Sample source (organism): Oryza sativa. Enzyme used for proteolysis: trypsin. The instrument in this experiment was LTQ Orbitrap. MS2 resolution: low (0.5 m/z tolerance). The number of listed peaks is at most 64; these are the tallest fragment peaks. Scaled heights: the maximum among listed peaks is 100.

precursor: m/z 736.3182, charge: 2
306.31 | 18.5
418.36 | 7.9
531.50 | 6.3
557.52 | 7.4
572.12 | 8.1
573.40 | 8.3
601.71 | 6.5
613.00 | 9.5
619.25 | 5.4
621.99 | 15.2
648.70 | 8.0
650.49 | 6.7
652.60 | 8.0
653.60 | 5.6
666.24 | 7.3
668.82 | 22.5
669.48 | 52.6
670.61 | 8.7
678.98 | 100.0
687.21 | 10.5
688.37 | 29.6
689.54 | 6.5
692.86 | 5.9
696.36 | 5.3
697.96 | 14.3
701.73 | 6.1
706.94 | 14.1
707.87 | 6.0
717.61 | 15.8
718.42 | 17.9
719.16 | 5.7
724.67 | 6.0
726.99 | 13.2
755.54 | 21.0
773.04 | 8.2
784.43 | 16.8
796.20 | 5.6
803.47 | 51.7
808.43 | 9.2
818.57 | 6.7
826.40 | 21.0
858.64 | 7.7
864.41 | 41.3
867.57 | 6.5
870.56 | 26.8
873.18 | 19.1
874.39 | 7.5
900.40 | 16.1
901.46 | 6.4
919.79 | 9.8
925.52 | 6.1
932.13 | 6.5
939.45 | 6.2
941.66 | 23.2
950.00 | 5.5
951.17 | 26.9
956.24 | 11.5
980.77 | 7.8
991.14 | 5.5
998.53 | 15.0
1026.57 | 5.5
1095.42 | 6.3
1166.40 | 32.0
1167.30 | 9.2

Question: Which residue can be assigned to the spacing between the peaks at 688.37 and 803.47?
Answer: A gap of 115.10 fits aspartate (D), residue mass 115.03.

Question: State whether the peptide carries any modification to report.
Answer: None to report.

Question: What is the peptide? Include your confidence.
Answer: DMLRGDDAYEMR (confidence 99%)

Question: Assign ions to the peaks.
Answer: 306.31: y_2, 669.48: y_5, 784.43: y_6, 956.24: y_8, 678.98: y_11(2+), 573.40: b_5, 688.37: b_6, 803.47: b_7, 1166.40: b_10, 418.36: y_3-17, 939.45: y_8-17, 670.61: y_5 13C, 689.54: b_6 13C, 1167.30: b_10 13C

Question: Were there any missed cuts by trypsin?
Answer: The enzyme failed to cut after R4, giving a count of 1.

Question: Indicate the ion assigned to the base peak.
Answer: The identity of the m/z 678.98 peak is y_11(2+): the last 11 residues (MLRGDDAYEMR), charge 2+.